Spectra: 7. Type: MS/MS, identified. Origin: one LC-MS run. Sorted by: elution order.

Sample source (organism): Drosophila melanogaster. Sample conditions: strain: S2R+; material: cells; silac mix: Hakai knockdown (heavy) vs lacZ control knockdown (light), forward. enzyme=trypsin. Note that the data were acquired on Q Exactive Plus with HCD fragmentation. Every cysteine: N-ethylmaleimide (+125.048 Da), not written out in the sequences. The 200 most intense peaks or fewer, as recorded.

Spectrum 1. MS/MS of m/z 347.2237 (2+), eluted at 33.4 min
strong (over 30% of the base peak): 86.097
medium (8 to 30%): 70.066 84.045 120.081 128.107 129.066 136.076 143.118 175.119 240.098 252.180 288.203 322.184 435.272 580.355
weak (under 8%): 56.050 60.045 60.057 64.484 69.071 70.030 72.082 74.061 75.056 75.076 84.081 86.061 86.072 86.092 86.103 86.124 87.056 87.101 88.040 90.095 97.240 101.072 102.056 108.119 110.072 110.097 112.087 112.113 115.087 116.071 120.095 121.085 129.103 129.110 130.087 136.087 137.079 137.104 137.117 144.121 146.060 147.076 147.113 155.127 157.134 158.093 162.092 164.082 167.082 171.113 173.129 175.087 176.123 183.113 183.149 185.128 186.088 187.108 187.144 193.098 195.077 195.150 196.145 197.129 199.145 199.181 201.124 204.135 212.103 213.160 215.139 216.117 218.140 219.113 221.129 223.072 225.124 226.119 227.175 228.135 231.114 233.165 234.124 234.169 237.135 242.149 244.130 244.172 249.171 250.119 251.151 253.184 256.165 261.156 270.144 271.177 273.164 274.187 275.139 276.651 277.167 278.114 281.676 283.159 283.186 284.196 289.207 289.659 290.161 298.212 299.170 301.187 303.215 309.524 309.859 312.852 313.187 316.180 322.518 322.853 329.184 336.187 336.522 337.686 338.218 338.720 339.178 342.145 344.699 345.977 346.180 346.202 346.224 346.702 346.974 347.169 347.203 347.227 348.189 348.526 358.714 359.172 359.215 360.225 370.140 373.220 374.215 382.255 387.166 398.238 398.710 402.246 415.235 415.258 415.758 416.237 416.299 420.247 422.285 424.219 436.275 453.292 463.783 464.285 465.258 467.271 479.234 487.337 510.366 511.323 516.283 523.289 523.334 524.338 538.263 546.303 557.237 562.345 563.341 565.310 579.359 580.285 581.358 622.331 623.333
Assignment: IGTGLPK(+8.01) (probable)
Modified residues: a heavy SILAC label on K7
Calculated mass: 692.4312 Da
Explained intensity: 30%
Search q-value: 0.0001
Observed mass: 692.433 Da
Peak labels:
mz,ion
86.097,imm L/I
580.355,y6
252.180,y2
143.118,a2
70.066,imm P
171.113,b2
562.345,y6-H2O
137.117,y1-H2O
581.358,y6 isotope
338.218,parent-H2O++
74.061,imm T
155.127,y1
523.334,y5
234.169,y2-H2O
281.676,y6-H2O++
329.184,b4
422.285,y4
338.720,parent-H2O++ isotope
144.121,a2 isotope
253.184,y2 isotope
301.187,a4
524.338,y5 isotope

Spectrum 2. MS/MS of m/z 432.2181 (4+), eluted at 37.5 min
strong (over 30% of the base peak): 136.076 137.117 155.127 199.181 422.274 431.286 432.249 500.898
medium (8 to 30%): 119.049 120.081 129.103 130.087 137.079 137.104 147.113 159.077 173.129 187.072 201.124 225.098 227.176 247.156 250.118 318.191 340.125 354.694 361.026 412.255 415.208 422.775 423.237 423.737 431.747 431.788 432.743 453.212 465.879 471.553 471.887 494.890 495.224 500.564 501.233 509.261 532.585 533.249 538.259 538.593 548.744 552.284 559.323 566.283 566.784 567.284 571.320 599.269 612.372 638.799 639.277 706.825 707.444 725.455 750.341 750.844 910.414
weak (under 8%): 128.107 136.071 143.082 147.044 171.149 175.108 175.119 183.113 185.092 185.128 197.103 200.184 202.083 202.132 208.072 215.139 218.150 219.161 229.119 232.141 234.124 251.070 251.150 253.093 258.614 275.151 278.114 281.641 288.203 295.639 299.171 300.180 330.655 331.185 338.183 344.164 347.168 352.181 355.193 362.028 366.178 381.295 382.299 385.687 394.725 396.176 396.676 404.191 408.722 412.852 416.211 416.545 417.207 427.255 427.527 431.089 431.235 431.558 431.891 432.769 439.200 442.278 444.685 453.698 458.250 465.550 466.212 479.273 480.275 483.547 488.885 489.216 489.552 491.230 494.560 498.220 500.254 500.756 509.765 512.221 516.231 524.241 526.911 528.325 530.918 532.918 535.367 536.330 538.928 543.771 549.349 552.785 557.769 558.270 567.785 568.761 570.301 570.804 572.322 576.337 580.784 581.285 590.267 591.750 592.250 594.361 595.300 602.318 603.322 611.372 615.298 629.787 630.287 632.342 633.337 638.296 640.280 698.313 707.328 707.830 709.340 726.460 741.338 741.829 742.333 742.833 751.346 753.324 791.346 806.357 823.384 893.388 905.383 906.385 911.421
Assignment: LISHDIHSNNYNYK(+8.01) (confident)
Modified residues: a heavy SILAC label on K14
Calculated mass: 1724.8362 Da
Explained intensity: 39%
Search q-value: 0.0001
Observed mass: 1724.843 Da
Peak labels:
mz,ion
136.076,imm Y
137.117,y1-H2O
199.181,a2
155.127,y1
500.898,y12+++ isotope
500.564,y12+++
471.553,y11+++
318.191,y2
566.283,b10++
566.784,b10++ isotope
538.259,y13+++
750.341,y12++
538.593,y13+++ isotope
453.212,int ISHD
227.176,b2
471.887,y11+++ isotope
706.825,y11++
137.079,imm Y isotope
340.125,int SHD
415.208,y3-NH3
501.233,y12+++ 2nd isotope
509.261,b9++
638.799,y10++ isotope
910.414,y7
567.284,b10++ 2nd isotope
750.844,y12++ isotope
638.296,y10++
741.829,y12-NH3++
557.769,b10-NH3++
698.313,y11-NH3++
595.300,y4
524.241,y8++
366.178,int HDI
200.184,a2 isotope
707.328,y11++ isotope
338.183,int ISH
558.270,b10-NH3++ isotope
709.340,y5
823.384,y6
751.346,y12++ 2nd isotope
742.333,y12-NH3++ isotope
580.784,y9++
911.421,y7 isotope
567.785,b10++ 3rd isotope
538.928,y13+++ 2nd isotope
630.287,y10-NH3++ isotope
500.756,b9-H2O++ isotope
500.254,b9-H2O++
742.833,y12-NH3++ 2nd isotope
629.787,y10-NH3++
416.211,y3-NH3 isotope
300.180,y2-H2O
331.185,b6-H2O++
741.338,y12-H2O++
806.357,y6-NH3
408.722,b7++
509.765,b9++ isotope
707.830,y11++ 2nd isotope
893.388,y7-NH3
581.285,y9++ isotope

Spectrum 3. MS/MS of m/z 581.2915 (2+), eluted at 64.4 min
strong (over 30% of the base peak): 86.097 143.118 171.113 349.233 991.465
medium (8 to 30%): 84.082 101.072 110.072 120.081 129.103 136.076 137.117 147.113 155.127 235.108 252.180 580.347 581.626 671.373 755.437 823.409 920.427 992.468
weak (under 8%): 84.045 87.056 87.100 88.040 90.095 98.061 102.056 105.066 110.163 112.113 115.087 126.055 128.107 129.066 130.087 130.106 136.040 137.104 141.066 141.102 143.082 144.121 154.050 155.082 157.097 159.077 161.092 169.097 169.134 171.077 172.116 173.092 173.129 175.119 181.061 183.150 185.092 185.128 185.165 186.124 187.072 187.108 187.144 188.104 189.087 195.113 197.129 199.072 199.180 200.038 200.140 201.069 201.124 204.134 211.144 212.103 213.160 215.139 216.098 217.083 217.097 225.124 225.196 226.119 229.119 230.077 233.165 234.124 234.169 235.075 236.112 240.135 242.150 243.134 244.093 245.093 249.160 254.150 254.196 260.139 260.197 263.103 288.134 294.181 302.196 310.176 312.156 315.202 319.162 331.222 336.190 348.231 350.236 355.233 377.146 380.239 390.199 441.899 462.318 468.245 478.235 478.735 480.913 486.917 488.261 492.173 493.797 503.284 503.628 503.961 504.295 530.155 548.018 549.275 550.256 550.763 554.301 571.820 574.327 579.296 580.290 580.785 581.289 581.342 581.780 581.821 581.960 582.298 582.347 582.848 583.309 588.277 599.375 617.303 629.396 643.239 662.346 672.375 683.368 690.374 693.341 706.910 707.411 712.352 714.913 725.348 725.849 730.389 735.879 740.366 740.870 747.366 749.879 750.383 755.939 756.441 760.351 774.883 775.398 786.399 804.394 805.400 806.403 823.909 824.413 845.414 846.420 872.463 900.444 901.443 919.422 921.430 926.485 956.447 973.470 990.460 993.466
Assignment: AVADDCIPPK(+8.01) (confident)
Modified residues: a heavy SILAC label on K10
Calculated mass: 1160.5627 Da
Explained intensity: 43%
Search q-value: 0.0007
Observed mass: 1160.568 Da
Peak labels:
mz,ion
143.118,a2
349.233,y3
171.113,b2
991.465,y8
86.097,imm L/I
992.468,y8 isotope
137.117,y1-H2O
920.427,y7
155.127,y1
252.180,y2
805.400,y6
350.236,y3 isotope
242.150,b3
144.121,a2 isotope
921.430,y7 isotope
993.466,y8 2nd isotope
331.222,y3-H2O
88.040,imm D
172.116,b2 isotope
187.072,int AD
581.289,parent++
159.077,int AD-CO
806.403,y6 isotope
530.155,int ADDC
87.100,imm L/I isotope
690.374,y5
195.113,int PP
234.169,y2-H2O
211.144,int IP
462.318,y4
183.150,int IP-CO

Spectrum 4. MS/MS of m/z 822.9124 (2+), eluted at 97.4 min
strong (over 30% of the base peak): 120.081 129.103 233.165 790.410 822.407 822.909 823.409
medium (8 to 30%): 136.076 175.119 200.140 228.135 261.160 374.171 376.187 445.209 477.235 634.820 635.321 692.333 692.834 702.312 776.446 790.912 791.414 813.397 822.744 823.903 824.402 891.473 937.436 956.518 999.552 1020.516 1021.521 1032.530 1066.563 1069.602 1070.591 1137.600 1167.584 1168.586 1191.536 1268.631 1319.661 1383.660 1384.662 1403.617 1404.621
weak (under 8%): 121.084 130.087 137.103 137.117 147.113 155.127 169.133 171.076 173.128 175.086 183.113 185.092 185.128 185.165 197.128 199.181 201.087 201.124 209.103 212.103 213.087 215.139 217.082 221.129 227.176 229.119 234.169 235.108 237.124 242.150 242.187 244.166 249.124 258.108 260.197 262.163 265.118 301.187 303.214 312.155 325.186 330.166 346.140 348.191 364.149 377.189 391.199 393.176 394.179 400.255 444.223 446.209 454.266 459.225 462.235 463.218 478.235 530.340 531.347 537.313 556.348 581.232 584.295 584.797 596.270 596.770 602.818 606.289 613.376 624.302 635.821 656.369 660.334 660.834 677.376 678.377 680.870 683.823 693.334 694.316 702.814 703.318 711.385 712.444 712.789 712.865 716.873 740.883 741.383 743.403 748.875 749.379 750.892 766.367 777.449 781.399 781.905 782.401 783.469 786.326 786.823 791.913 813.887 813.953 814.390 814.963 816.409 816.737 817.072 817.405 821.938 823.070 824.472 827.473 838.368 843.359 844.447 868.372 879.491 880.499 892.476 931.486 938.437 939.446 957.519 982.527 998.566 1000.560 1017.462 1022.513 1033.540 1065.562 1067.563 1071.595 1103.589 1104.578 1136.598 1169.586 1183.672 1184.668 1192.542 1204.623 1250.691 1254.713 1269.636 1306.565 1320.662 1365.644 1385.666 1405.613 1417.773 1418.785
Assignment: FLDTFEDVM(+15.99)NLKR as its M+1 isotope (confident)
Modified residues: oxidation on M9
Calculated mass: 1642.8025 Da
Explained intensity: 53%
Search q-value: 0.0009
Observed mass: 1643.810 Da (M+1 peak)
Peak labels:
mz,ion
822.407,parent++
822.909,parent++ isotope
823.409,parent++ 2nd isotope
233.165,a2
120.081,imm F
790.410,parent-CH4SO++
790.912,parent-CH4SO++ isotope
1020.516,y8
1383.660,y11
175.119,y1
692.333,y11++
261.160,b2
634.820,y10++
376.187,b3
891.473,y7
1167.584,y9
692.834,y11++ isotope
1384.662,y11 isotope
776.446,y6
791.414,parent-CH4SO++ 2nd isotope
477.235,b4
1021.521,y8 isotope
1268.631,y10
635.321,y10++ isotope
813.397,parent-H2O++
1168.586,y9 isotope
956.518,y8-CH4SO
1319.661,y11-CH4SO
677.376,y5
660.334,y11-CH4SO++
303.214,y2
892.476,y7 isotope
234.169,a2 isotope
748.875,y12++
459.225,b4-H2O
1320.662,y11-CH4SO isotope
1103.589,y9-CH4SO
1269.636,y10 isotope
660.834,y11-CH4SO++ isotope
693.334,y11++ 2nd isotope
957.519,y8-CH4SO isotope
791.913,parent-CH4SO++ 3rd isotope
478.235,b4 isotope
584.295,y9++
712.444,y6-CH4SO
749.379,y12++ isotope
613.376,y5-CH4SO
624.302,b5
346.140,int DTF-H2O
1169.586,y9 2nd isotope
868.372,b7
827.473,y7-CH4SO
1385.666,y11 2nd isotope
777.449,y6 isotope
531.347,y4 isotope
683.823,y11-NH3++
530.340,y4
312.155,int LDT-H2O
121.084,imm F isotope
377.189,b3 isotope
716.873,y12-CH4SO++
330.166,int LDT
606.289,b5-H2O
602.818,y10-CH4SO++
1365.644,y11-H2O
262.163,b2 isotope
678.377,y5 isotope
635.821,y10++ 2nd isotope
348.191,a3
364.149,int DTF
584.797,y9++ isotope

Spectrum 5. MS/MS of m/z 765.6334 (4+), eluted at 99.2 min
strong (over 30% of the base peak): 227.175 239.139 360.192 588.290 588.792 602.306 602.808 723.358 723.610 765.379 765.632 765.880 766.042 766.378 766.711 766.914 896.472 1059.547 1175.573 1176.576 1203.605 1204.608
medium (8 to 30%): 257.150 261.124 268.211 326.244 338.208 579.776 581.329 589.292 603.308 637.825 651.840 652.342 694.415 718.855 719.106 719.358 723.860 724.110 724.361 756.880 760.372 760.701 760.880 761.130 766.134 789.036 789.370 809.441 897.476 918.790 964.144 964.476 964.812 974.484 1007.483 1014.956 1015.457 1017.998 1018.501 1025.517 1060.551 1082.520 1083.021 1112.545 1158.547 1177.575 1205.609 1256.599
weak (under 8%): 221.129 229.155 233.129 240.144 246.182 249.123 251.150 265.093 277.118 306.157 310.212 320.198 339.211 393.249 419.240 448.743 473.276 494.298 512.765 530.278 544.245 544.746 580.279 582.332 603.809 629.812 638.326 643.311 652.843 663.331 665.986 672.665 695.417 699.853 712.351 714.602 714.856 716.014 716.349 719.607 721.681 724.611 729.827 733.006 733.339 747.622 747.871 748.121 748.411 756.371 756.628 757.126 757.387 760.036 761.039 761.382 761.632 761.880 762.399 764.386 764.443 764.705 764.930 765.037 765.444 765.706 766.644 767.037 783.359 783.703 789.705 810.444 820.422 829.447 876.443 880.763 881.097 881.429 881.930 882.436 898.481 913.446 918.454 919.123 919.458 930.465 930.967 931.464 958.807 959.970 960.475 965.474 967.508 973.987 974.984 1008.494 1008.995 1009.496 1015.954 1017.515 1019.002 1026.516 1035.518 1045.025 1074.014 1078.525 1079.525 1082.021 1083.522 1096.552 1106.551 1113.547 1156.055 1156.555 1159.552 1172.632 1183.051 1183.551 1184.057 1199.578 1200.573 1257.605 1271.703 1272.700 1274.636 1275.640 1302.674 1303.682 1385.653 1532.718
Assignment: APHLSNKFESSSIKFEGSSESDLSTFVK as its M+1 isotope (confident)
Modified residues: none
Calculated mass: 3057.4931 Da
Explained intensity: 39%
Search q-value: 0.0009
Observed mass: 3058.504 Da (M+1 peak)
Peak labels:
mz,ion
602.306,b6-H2O
723.610,y26++++ isotope
239.139,y4-NH3++
765.632,parent++++ isotope
723.358,y26++++
765.379,parent++++
765.880,parent++++ 2nd isotope
896.472,y8
723.860,y26++++ 2nd isotope
581.329,y5
724.110,y26++++ 3rd isotope
761.130,parent-NH3++++
809.441,y7
1017.998,y19++
694.415,y6
897.476,y8 isotope
603.308,b6-H2O isotope
766.134,parent++++ 3rd isotope
1082.520,y20++
1083.021,y20++ isotope
1018.501,y19++ isotope
964.812,y26+++ 2nd isotope
1025.517,y9
964.476,y26+++ isotope
1256.599,y12
760.880,parent-H2O++++
918.790,y25+++ isotope
789.036,b22+++
789.370,b22+++ isotope
974.484,y18++
964.144,y26+++
1112.545,y10
881.429,y24+++ 2nd isotope
761.382,parent-NH3++++ isotope
747.871,y27++++ isotope
761.632,parent-NH3++++ 2nd isotope
1083.522,y20++ 2nd isotope
1183.551,b22++ isotope
919.123,y25+++ 2nd isotope
695.417,y6 isotope
1156.055,y21++
1019.002,y19++ 2nd isotope
747.622,y27++++
810.444,y7 isotope
1257.605,y12 isotope
931.464,b17++ 2nd isotope
1199.578,y11
494.298,y4
918.454,y25+++
974.984,y18++ isotope
881.097,y24+++ isotope
721.681,b20+++
306.157,b3
748.121,y27++++ 2nd isotope
582.332,y5 isotope
1156.555,y21++ isotope
1082.021,b20++
1183.051,b22++
898.481,y8 2nd isotope
1074.014,y20-NH3++
1026.516,y9 isotope
1113.547,y10 isotope
419.240,b4
1184.057,b22++ 2nd isotope
930.967,b17++ isotope
880.763,y24+++
789.705,b22+++ 2nd isotope
246.182,y2
973.987,b18++
393.249,y3
643.311,b12++
229.155,y2-NH3
1532.718,y14
761.880,parent-NH3++++ 3rd isotope
748.411,b7
919.458,y25+++ 3rd isotope
1385.653,y13
448.743,y8++
930.465,b17++
512.765,b9++
699.853,b13++
1200.573,y11 isotope

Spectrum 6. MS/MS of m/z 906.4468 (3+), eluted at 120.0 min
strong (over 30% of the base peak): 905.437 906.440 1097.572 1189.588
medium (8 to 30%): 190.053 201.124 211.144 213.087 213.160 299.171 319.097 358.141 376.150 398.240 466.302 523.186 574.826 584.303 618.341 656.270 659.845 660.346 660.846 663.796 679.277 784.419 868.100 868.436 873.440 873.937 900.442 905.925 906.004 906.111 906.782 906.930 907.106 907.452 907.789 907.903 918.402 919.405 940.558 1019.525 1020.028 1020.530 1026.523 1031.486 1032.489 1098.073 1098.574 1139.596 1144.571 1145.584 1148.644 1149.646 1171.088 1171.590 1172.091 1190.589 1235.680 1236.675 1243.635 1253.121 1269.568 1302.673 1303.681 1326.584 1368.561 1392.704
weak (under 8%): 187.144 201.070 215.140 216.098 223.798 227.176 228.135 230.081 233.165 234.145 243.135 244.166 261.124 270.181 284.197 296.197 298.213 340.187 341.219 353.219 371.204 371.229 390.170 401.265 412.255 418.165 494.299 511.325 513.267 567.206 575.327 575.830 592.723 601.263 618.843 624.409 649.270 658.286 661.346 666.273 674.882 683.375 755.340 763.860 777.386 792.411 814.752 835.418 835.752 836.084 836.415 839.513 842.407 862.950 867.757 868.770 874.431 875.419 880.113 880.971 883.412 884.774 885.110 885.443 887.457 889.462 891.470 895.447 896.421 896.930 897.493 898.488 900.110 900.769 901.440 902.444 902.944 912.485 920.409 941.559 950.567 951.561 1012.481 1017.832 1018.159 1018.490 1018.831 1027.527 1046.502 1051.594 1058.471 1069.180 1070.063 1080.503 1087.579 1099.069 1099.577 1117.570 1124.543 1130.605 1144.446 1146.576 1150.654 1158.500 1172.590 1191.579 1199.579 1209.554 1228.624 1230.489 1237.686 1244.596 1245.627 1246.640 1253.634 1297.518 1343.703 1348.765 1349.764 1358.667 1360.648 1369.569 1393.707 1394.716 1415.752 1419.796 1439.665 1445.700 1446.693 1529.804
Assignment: DPYM(+15.99)GVNYCLAISPPDKNLLHSK as its M+1 isotope (confident)
Modified residues: oxidation on M4
Calculated mass: 2715.3037 Da
Explained intensity: 34%
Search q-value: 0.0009
Observed mass: 2716.319 Da (M+1 peak)
Peak labels:
mz,ion
906.440,parent+++ isotope
1097.572,y19++
1098.073,y19++ isotope
906.111,parent+++
1098.574,y19++ 2nd isotope
1148.644,y10
906.782,parent+++ 2nd isotope
1171.590,y20++ isotope
574.826,y10++
376.150,b3
1235.680,y11
1019.525,y17++
1171.088,y20++
1020.028,y17++ isotope
1149.646,y10 isotope
1236.675,y11 isotope
523.186,b4
1172.091,y20++ 2nd isotope
213.087,b2
1020.530,y17++ 2nd isotope
1368.561,b11
618.341,y11++
900.442,parent-H2O+++ isotope
358.141,b3-H2O
679.277,b6
575.327,y10++ isotope
885.443,parent-CH4SO+++ 2nd isotope
885.110,parent-CH4SO+++ isotope
835.752,y21+++ isotope
234.145,y2
884.774,parent-CH4SO+++
618.843,y11++ isotope
1051.594,y9
674.882,y12++
900.110,parent-H2O+++
341.219,int NLL
900.769,parent-H2O+++ 2nd isotope
880.971,y15++
835.418,y21+++
371.204,y3
1297.518,b10
1099.069,y19++ 3rd isotope
836.084,y21+++ 2nd isotope
575.830,y10++ 2nd isotope
1172.590,y20++ 3rd isotope
1150.654,y10 2nd isotope
298.213,int LAI
836.415,y21+++ 3rd isotope
1348.765,y12
1369.569,b11 isotope
1358.667,parent++
1419.796,y13
1237.686,y11 2nd isotope
839.513,y7
1349.764,y12 isotope

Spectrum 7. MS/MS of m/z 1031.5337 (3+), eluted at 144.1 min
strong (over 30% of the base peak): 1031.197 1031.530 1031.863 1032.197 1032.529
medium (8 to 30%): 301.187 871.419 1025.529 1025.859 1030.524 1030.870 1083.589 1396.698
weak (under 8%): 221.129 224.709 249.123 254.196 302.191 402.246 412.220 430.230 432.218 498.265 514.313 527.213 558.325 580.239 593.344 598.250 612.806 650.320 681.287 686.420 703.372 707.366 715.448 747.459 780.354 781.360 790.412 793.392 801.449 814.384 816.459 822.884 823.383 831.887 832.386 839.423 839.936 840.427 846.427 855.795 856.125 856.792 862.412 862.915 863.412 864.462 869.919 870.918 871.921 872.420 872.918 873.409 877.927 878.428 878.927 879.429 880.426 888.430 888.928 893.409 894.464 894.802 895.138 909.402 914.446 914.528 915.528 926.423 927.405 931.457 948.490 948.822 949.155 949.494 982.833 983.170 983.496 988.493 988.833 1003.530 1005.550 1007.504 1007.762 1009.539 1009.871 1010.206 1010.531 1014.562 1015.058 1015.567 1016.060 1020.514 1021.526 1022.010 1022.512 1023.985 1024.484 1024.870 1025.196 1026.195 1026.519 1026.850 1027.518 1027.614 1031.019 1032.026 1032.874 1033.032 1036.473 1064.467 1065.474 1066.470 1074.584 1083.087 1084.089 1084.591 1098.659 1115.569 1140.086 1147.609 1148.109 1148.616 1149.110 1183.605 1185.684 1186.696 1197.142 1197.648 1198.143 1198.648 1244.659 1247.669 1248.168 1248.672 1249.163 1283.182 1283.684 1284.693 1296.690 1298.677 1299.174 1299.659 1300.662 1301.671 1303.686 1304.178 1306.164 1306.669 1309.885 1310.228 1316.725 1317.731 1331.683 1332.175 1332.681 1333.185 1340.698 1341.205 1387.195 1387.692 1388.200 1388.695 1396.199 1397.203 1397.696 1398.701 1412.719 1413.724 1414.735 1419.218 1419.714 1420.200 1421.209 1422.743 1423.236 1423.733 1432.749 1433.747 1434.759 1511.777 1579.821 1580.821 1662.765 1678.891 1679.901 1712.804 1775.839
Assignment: FTYDATVEHPSELTALMSALIDKKEPGK as its M+1 isotope (confident)
Modified residues: none
Calculated mass: 3090.5584 Da
Explained intensity: 66%
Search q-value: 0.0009
Observed mass: 3091.579 Da (M+1 peak)
Peak labels:
mz,ion
1031.530,parent+++ isotope
1031.863,parent+++ 2nd isotope
1031.197,parent+++
1032.197,parent+++ 3rd isotope
301.187,y3
1025.529,parent-H2O+++ isotope
1025.859,parent-H2O+++ 2nd isotope
1396.698,b25++ isotope
1083.589,y20++ isotope
1015.058,y19++ isotope
1014.562,y19++
1026.195,parent-H2O+++ 3rd isotope
1025.196,parent-H2O+++
1083.087,y20++
1197.648,y22++ isotope
1248.168,y23++ isotope
1148.109,y21++ isotope
1147.609,y21++
1396.199,b25++
1197.142,y22++
1015.567,y19++ 2nd isotope
1397.203,b25++ 2nd isotope
1148.616,y21++ 2nd isotope
1064.467,b9
1084.089,y20++ 2nd isotope
1397.696,b25++ 3rd isotope
1247.669,y23++
801.449,y7
914.528,y8
949.494,y26+++ 3rd isotope
1198.648,y22++ 3rd isotope
1387.692,b25-H2O++ isotope
1248.672,y23++ 2nd isotope
1283.182,y24++
949.155,y26+++ 2nd isotope
1387.195,b25-H2O++
1331.683,b24++
686.420,y6
1186.696,y11 isotope
1198.143,y22++ 2nd isotope
1084.591,y20++ 3rd isotope
249.123,b2
780.354,b7-H2O
1316.725,y12
948.490,y26+++
1027.614,y9
1185.684,y11
915.528,y8 isotope
948.822,y26+++ isotope
1065.474,b9 isotope
888.928,b16++ isotope
1283.684,y24++ isotope
1149.110,y21++ 3rd isotope
1332.175,b24++ isotope
681.287,b6-H2O
221.129,a2
909.402,b8-H2O
430.230,y4
831.887,b15++
1388.200,b25-H2O++ 2nd isotope
1016.060,y19++ 3rd isotope
1332.681,b24++ 2nd isotope
1341.205,y25++ isotope
823.383,b15-H2O++ isotope
1024.484,b19-H2O++ isotope
412.220,y4-H2O
527.213,b4
558.325,y5
1098.659,y10
593.344,y11++
1340.698,y25++
927.405,b8
1066.470,b9 2nd isotope
822.884,b15-H2O++
888.430,b16++
302.191,y3 isotope
832.386,b15++ isotope
1775.839,b16
1036.473,a9
1023.985,b19-H2O++
1388.695,b25-H2O++ 3rd isotope
1333.185,b24++ 3rd isotope
1005.550,y19-H2O++
598.250,b5
1662.765,b15
1317.731,y12 isotope
580.239,b5-H2O
781.360,b7-H2O isotope
514.313,y9++
1249.163,y23++ 3rd isotope